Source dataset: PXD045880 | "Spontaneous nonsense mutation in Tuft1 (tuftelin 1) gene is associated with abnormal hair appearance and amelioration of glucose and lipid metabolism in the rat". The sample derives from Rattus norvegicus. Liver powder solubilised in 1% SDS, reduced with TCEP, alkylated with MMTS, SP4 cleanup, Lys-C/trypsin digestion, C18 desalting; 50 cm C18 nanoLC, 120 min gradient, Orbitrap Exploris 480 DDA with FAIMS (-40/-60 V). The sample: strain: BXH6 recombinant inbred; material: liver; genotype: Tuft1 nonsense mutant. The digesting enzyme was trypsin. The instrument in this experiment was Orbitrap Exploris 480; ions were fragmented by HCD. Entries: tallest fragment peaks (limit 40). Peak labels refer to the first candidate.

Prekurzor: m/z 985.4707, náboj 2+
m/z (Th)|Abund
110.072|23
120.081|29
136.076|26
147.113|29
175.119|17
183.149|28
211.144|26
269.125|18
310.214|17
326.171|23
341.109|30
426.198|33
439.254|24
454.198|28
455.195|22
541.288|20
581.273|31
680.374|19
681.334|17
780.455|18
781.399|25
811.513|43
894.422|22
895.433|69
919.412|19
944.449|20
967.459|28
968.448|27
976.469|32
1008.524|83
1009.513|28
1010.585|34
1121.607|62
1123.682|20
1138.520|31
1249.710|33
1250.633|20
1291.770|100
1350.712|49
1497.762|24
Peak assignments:
147.113: y1
581.273: y5
781.399: y7
895.433: y8
1008.524: y9
1121.607: y10
1350.712: y12
1497.762: y13
269.125: b4-H2O
455.195: b6-H2O
976.469: p-H2O(2+)
Top candidate: AGGTGEM[Oxidation]TQLLNSLC[Methylthio]TAIK
How sure: 90%
Modified residues: oxidation on M7 and methylthio (MMTS) blocking on C15; Chemical formula: C80H140N22O29S3; Explained intensity: 35%; Backbone bonds with an ion: 8 of 18; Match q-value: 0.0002; Observed mass: 1968.927 Da